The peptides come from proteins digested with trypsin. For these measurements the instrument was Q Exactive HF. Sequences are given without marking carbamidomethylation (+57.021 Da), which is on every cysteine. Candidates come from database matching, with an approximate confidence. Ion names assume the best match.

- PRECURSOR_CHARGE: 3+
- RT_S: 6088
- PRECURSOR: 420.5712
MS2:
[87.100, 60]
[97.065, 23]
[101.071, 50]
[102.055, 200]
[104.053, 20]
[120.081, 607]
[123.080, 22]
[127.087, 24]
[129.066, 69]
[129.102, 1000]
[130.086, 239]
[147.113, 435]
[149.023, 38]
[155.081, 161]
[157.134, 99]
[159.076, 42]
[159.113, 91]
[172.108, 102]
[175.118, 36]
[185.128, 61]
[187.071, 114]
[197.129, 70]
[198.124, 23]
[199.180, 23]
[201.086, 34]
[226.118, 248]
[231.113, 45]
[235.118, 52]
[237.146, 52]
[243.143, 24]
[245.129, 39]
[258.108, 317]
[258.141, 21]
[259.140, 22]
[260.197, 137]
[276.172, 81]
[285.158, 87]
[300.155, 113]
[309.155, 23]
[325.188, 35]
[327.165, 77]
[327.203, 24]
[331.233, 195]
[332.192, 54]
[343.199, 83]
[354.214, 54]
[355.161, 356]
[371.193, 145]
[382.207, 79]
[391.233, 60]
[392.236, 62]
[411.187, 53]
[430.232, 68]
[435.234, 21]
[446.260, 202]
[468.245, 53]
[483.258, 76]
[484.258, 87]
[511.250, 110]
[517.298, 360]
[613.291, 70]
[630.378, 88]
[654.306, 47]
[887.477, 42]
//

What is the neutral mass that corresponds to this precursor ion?
1258.692 Da, found by subtracting 1.00728 from the m/z and multiplying the difference by 3.

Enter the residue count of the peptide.
Residue count: 12.

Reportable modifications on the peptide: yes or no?
No reportable modification.

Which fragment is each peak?
y1: 147.113
y2: 260.197
y3: 331.233
y4: 446.260
y5: 517.298
y6: 630.378
y9: 887.477
b2: 276.172
y1-H2O: 129.102
y1-NH3: 130.086
b2-NH3: 259.140
b5-NH3: 484.258
int PGA: 226.118
int GAE: 258.108
int LAD: 300.155
int KPGA: 354.214
int PGAE: 355.161
int GAEL: 371.193
int PGAEL: 468.245
immonium E: 102.055
immonium F: 120.081

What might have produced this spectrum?
FKPGAELADAIK - 99%

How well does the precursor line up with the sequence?
The m/z should be 420.5713 in theory, so the error is -0.3 ppm.

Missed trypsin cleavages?
No site was missed.

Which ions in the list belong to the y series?
y1, y2, y3, y4, y5, y6 and y9.